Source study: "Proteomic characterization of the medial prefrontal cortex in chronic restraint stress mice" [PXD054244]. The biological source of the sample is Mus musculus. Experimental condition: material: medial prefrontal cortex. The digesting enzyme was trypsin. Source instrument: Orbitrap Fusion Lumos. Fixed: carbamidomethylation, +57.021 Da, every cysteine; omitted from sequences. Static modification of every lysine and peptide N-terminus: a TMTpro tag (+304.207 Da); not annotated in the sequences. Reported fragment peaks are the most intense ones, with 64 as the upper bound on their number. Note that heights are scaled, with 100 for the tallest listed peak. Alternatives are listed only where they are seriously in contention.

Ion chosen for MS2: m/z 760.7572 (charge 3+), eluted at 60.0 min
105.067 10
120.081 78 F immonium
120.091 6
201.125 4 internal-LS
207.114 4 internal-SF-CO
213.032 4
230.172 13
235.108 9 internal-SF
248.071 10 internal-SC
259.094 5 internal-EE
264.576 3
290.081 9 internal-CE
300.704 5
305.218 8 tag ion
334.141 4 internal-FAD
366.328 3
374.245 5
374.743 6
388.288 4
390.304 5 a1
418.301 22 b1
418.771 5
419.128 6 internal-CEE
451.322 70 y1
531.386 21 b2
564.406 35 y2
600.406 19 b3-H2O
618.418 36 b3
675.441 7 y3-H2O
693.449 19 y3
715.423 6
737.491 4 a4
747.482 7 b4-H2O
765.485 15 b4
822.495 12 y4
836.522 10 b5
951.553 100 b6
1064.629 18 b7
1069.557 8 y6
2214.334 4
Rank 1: LLSFADLFSCEELK, 99%
Formula: C92[13C]14H168N18[15N]4O30S
Theoretical neutral mass: 2279.2369 Da
Precursor mass error: +5.7 ppm
Bonds covered: 12 of 13
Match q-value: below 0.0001
Observed mass: 2279.250 Da
Order not shown by the fragments: S9-C10